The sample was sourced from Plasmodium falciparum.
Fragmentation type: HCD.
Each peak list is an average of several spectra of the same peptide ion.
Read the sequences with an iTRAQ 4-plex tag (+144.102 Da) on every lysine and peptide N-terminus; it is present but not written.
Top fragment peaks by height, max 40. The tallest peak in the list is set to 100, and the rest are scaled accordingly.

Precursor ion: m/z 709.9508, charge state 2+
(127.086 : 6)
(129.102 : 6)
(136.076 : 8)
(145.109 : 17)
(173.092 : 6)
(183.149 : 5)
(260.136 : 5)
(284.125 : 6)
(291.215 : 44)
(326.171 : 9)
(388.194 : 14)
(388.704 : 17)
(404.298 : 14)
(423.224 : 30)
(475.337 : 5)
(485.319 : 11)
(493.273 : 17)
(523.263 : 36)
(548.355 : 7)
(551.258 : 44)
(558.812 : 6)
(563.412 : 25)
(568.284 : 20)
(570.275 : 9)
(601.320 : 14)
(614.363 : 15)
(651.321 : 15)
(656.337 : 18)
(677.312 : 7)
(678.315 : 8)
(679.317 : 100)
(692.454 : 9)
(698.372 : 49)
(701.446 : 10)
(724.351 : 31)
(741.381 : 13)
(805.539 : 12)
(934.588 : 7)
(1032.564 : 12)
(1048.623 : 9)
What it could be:
* IINEIEKK: 75%
* LINELEKK: 25%
Fragment ions for the first candidate:
- whole tag, 145.109
- y(1), 291.215
- b(3), 485.319
- y(2), 563.412
- b(4), 614.363
- y(3), 692.454
- y(4), 805.539
- y(5), 934.588
- y(6), 1048.623